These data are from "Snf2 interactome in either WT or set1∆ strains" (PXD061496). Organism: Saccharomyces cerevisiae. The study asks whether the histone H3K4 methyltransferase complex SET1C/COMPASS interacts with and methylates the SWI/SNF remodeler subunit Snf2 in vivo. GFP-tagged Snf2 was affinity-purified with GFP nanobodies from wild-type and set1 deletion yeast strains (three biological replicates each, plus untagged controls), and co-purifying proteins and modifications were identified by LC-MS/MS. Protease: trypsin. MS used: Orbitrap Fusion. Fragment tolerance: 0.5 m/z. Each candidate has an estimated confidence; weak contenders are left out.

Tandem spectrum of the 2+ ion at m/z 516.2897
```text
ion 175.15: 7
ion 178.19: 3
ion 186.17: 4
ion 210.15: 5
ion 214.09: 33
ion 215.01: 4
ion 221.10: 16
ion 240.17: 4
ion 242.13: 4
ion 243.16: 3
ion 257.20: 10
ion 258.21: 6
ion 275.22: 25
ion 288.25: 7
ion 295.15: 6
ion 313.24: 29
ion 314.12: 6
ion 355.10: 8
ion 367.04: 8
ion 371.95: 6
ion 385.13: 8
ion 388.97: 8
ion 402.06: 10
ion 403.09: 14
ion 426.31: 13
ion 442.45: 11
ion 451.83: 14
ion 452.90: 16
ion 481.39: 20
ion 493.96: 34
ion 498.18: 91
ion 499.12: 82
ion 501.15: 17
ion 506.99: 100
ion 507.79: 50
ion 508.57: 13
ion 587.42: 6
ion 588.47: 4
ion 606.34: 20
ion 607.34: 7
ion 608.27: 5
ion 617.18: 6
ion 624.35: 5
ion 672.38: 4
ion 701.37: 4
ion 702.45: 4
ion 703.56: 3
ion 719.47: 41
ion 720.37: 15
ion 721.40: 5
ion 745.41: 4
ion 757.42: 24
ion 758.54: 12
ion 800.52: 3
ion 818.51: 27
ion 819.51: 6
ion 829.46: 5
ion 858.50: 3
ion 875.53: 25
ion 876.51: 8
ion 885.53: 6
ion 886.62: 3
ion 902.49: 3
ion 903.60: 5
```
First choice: [Carbamidomethyl]-VGVLSEDKK
Assignment confidence: 85%
Modifications: carbamidomethylation on the N-terminus | Share of listed intensity explained: 45% | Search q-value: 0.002
Identified fragments:
186.17 → a2
214.09 → b2
257.20 → y2-H2O
275.22 → y2
313.24 → b3
426.31 → b4
506.99 → parent-H2O(2+)
606.34 → y5
607.34 → y5+i
624.35 → b6-H2O
701.37 → y6-H2O
702.45 → y6-NH3
719.47 → y6
720.37 → y6+i
757.42 → b7
758.54 → b7+i
800.52 → y7-H2O
818.51 → y7
819.51 → y7+i
858.50 → y8-NH3
875.53 → y8
876.51 → y8+i
885.53 → b8
886.62 → b8+i